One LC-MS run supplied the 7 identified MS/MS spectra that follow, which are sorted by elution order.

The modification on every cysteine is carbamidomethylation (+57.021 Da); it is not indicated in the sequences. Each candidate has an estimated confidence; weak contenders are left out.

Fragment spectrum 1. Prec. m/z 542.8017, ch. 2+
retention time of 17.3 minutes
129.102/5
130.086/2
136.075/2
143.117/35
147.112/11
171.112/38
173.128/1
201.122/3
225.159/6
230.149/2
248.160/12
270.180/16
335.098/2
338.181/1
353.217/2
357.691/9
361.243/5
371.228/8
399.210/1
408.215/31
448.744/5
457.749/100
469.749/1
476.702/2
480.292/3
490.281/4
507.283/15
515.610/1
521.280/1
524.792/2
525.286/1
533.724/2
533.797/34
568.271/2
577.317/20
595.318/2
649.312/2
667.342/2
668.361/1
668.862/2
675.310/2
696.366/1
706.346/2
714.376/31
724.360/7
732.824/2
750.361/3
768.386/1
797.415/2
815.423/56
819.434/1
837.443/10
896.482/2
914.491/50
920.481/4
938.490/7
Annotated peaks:
y8^2 457.749
y7 815.423
y8 914.491
b2 171.112
a2 143.117
precursor-H2O^2 533.797
y6 714.376
y7^2 408.215
y5 577.317
b3 270.180
y9^2 507.283
y2 248.160
y1 147.112
b8 837.443
y6^2 357.691
b4 371.228
b9 938.490
b7 724.360
y8-H2O^2 448.744
y3 361.243
y1-H2O 129.102
b9-H2O 920.481
y4 490.281
int(VT) 201.122
y1-NH3 130.086
b6 595.318
y8-H2O 896.482
b7-H2O 706.346
y2-H2O 230.149
b4-H2O 353.217
y7-H2O 797.415
y6-H2O 696.366
int(VTH) 338.181
y7-H2O^2 399.210
b9^2 469.749
int(VT-CO) 173.128
b8-H2O 819.434
Matches:
  AVVTHSEITK 0.99

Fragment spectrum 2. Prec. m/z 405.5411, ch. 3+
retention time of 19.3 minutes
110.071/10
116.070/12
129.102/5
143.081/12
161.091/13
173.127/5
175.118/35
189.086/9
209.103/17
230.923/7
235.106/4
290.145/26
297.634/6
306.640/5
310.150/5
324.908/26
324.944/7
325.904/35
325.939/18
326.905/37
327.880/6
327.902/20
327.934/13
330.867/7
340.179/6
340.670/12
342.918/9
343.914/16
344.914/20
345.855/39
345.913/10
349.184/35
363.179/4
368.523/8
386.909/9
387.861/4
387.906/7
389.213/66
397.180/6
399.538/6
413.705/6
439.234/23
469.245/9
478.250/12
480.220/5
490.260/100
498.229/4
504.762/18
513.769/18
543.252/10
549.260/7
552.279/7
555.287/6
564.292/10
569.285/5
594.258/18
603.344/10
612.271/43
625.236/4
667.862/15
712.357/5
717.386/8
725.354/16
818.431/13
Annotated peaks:
y4 490.260
y3 389.213
b6 612.271
y1 175.118
y2 290.145
b6-H2O 594.258
y9^2 513.769
y9-H2O^2 504.762
int(AH) 209.103
b7 725.354
a2 161.091
y7 818.431
y8^2 478.250
y5 603.344
y10^2 564.292
imm(H) 110.071
y8-H2O^2 469.245
b2 189.086
y6 717.386
y10-H2O^2 555.287
b6-H2O^2 297.634
precursor-H2O^3 399.538
b8^2 413.705
b4 397.180
int(TAH) 310.150
b5-H2O 480.220
b6^2 306.640
b7^2 363.179
b5 498.229
Matches:
  STAHTNITVDR 0.99

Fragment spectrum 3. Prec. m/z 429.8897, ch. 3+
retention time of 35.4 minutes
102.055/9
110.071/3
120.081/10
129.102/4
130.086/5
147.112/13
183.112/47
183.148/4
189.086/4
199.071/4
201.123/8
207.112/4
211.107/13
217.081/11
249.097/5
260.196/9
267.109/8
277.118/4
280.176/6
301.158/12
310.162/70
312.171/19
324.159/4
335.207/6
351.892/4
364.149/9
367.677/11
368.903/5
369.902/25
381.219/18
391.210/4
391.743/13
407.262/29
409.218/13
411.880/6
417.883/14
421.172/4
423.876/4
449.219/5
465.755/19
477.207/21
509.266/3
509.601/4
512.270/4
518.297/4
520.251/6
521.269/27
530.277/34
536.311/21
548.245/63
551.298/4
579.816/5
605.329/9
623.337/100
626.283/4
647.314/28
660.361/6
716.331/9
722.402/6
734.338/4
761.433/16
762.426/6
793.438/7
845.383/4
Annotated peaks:
y5 623.337
b5-H2O 548.245
y9^2 530.277
y3 407.262
b6-H2O 647.314
y9-H2O^2 521.269
b4-H2O 477.207
y4 536.311
y8^2 465.755
y5^2 312.171
y1 147.112
b2-H2O 211.107
b7-H2O^2 367.677
int(SE) 217.081
imm(F) 120.081
int(SEF) 364.149
y2 260.196
a1 102.055
y5-H2O 605.329
int(EH) 267.109
a2 201.123
y7 793.438
y6 722.402
int(EH-H2O) 249.097
y10^2 579.816
y1-NH3 130.086
y1-H2O 129.102
int(SE-CO) 189.086
y4-H2O 518.297
int(EF) 277.118
b7-H2O 734.338
int(SE-H2O) 199.071
b6-H2O^2 324.159
imm(H) 110.071
Matches:
  EVEHAVSEFIK 0.99

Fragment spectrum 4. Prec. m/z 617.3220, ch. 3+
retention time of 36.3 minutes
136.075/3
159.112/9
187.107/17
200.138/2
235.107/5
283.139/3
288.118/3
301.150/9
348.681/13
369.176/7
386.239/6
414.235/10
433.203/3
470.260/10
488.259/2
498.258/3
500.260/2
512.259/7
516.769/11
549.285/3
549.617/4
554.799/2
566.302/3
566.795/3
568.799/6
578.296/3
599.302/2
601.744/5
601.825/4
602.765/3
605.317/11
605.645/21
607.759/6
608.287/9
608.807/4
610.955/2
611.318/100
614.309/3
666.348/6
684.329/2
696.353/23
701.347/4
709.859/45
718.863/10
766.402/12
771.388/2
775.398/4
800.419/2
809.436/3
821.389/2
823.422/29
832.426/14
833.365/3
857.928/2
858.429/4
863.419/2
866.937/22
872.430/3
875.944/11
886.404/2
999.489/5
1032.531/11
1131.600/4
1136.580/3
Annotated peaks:
precursor-H2O^3 611.318
y14-H2O^2 709.859
y16-H2O^2 823.422
y6 696.353
y17-H2O^2 866.937
b2 187.107
y16^2 832.426
y6^2 348.681
y15-H2O^2 766.402
y10-H2O 1032.531
y17^2 875.944
y10-H2O^2 516.769
b4 414.235
y4 470.260
y14^2 718.863
a2 159.112
b3 301.150
a4 386.239
y13-H2O^2 666.348
b7 701.347
y15^2 775.398
y12-H2O^2 601.825
y11-H2O 1131.600
b3-H2O 283.139
y11-NH3^2 566.795
y7 809.436
b12-H2O 1136.580
int(SEA) 288.118
y11-H2O^2 566.302
y9-H2O^2 488.259
b8 800.419
y5 599.302
Matches:
  VSNLSEAVGSPLPEPPEK 0.99

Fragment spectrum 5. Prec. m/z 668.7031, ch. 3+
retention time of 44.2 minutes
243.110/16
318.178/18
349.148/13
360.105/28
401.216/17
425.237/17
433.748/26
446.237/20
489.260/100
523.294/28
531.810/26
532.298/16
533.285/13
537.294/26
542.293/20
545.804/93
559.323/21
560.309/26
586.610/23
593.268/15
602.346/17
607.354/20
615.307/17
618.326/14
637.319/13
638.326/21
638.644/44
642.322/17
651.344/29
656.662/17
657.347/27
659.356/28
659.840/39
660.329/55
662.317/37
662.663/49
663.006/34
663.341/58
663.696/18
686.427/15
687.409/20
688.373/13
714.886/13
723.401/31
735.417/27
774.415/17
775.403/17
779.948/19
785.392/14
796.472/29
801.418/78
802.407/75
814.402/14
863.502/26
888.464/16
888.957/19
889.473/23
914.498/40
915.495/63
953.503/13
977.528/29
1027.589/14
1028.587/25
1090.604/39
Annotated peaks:
b9^2 489.260
b10^2 545.804
y7 801.418
y8 914.498
b10 1090.604
b13^2 723.401
b9 977.528
b12^2 659.356
b7 735.417
b10-NH3^2 537.294
y5 559.323
y5-NH3 542.293
b6 607.354
y4 446.237
b14^2 779.948
y3 318.178
y7^2 401.216
b8^2 425.237
b11^2 602.346
y9 1027.589
b13-NH3^2 714.886
Matches:
  SHVLGLQNQLINQIQNGK 0.99

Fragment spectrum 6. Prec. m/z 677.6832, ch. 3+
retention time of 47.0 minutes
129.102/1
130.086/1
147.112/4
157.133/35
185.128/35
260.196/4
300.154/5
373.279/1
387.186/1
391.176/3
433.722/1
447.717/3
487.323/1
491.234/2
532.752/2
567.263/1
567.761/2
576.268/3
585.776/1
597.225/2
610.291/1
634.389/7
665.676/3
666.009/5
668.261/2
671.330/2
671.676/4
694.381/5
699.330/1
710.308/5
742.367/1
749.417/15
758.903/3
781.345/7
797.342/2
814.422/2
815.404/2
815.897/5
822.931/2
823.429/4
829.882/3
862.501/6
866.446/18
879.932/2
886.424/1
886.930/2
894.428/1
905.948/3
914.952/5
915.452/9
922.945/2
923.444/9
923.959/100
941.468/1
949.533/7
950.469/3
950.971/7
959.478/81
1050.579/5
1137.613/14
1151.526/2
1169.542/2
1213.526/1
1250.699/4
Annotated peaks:
y16^2 923.959
y17^2 959.478
a2 157.133
b2 185.128
y15^2 866.446
y6 749.417
y10 1137.613
y16-NH3^2 915.452
b7 781.345
y8 949.533
y17-NH3^2 950.971
y5 634.389
y7 862.501
b3 300.154
y16-H2O^2 914.952
y12^2 694.381
y9 1050.579
y2 260.196
y1 147.112
precursor-H2O^3 671.676
y11 1250.699
y14^2 13C 823.429
b15^2 829.882
y13^2 758.903
b11-H2O^2 576.268
b7^2 391.176
y17-H2O^2 950.469
b8^2 447.717
b16^2 13C 886.930
y14-NH3^2 814.422
y14^2 822.931
b11 1169.542
b9^2 491.234
b11-H2O 1151.526
b10-H2O^2 532.752
y3 373.279
b16^2 886.424
b13^2 699.330
y1-H2O 129.102
b4 387.186
y1-NH3 130.086
b8 894.428
y4 487.323
Matches:
  IADSQEHISTSIDFNIIK 0.99

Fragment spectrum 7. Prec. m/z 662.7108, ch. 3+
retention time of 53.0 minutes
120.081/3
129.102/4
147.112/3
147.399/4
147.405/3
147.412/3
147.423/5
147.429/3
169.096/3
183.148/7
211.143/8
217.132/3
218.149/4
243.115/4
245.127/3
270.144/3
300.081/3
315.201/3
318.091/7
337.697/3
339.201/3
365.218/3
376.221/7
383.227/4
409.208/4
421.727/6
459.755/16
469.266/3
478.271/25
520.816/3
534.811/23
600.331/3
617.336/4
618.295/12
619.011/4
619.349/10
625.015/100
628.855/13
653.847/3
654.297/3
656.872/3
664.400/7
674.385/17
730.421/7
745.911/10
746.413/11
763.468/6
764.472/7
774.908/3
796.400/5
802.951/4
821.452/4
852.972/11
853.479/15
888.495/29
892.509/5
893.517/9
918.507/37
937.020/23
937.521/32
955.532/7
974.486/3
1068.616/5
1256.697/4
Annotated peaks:
y18^3 625.015
y8 918.507
b10-H2O 937.521
y17^2 888.495
b10^2 478.271
y18^2 937.020
b11^2 534.811
y6 674.385
y8^2 459.755
y16^2 13C 853.479
y12^2 628.855
y16^2 852.972
y14^2 13C 746.413
y14^2 745.911
b2 211.143
b10 955.532
b7 730.421
a2 183.148
b11 1068.616
y7 821.452
b4 383.227
y12 1256.697
int(PATLPH) 617.336
y2 218.149
y1-H2O 129.102
b13^2 656.872
b10-H2O^2 469.266
int(PAT) 270.144
imm(F) 120.081
int(PA) 169.096
int(PF) 245.127
y6^2 337.697
y1 147.112
int(PF-CO) 217.132
int(PGAL) 339.201
b4-H2O 365.218
Matches:
  IPATLPHPGALPFPPYVAK 0.99

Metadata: Sample details: run type: standard. Ions fragmented via HCD. Source: synthetic peptides.